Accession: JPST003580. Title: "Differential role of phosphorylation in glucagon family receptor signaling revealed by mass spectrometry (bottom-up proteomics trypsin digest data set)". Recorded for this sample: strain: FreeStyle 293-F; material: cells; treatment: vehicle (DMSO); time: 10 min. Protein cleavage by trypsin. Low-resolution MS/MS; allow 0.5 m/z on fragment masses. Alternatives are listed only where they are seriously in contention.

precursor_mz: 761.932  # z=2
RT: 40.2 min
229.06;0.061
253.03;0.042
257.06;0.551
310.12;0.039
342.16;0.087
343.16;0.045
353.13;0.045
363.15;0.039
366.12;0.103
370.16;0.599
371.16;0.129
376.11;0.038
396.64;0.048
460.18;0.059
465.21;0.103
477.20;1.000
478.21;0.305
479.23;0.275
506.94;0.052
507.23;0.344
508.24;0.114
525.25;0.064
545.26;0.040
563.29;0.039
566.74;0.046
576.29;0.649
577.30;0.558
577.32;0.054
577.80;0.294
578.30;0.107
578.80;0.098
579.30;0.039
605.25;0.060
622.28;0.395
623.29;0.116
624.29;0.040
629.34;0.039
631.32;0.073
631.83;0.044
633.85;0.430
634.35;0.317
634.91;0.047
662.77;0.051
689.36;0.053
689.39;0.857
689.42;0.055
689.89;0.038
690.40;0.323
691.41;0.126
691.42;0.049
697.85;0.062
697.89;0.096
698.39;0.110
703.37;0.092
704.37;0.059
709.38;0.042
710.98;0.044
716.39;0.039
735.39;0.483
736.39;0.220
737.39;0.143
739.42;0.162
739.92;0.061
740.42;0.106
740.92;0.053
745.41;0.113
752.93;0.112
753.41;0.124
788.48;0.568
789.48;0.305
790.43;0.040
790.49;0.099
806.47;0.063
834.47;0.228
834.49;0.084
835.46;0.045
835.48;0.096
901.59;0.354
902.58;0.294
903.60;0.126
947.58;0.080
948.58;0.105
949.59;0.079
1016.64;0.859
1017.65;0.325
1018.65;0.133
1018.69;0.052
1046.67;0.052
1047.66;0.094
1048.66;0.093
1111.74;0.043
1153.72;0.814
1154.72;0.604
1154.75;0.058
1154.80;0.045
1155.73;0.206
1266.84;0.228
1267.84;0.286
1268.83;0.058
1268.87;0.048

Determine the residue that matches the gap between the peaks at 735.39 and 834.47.
Taking the difference yields 99.08, in agreement with valine (V), residue mass 99.07.

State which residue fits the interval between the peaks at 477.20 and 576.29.
Difference 99.09, in line with valine (V) (residue mass 99.07).

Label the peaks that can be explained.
{"y3 +STR": 363.15, "y5 +GG": 477.20, "y6 +V": 576.29, "y7 +L": 689.39, "y8 +V": 788.48, "y9 +I": 901.59, "y10 +D": 1016.64, "y11 +H": 1153.72, "y11++": 577.80, "y12 +I": 1266.84, "y12++": 633.85, "y13++ +K": 698.39, "b2 +(+57.02)-AK": 257.06, "b3 +I": 370.16, "b4 +H": 507.23, "b5 +D": 622.28, "b6 +I": 735.39, "b7 +V": 834.47, "b8 +L": 947.58, "b9 +V": 1046.67, "y5-NH3": 460.18, "b3-NH3": 353.13, "b5-NH3": 605.25, "a2": 229.06, "a3": 342.16, "a7": 806.47, "parent-H2O++": 752.93, "b3 isotope": 371.16, "y5 isotope": 478.21, "b4 isotope": 508.24, "b5 isotope": 623.29, "b6 isotope": 736.39, "y8 isotope": 789.48, "y10 isotope": 1017.65, "y11 isotope": 1154.72}

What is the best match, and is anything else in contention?
(+57.02)-AKIHDIVLVGGSTR (good, 90%)

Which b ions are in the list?
b2, b3, b4, b5, b6, b7, b8 and b9.

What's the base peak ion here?
Peak at m/z 477.20, assigned y5: the last 5 residues (GGSTR), charge 1+.

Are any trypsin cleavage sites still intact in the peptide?
Yes, 1: after K2.

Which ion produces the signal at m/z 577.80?
Ion y11++ is the peak at m/z 577.80: the last 11 residues (HDIVLVGGSTR), charge 2+.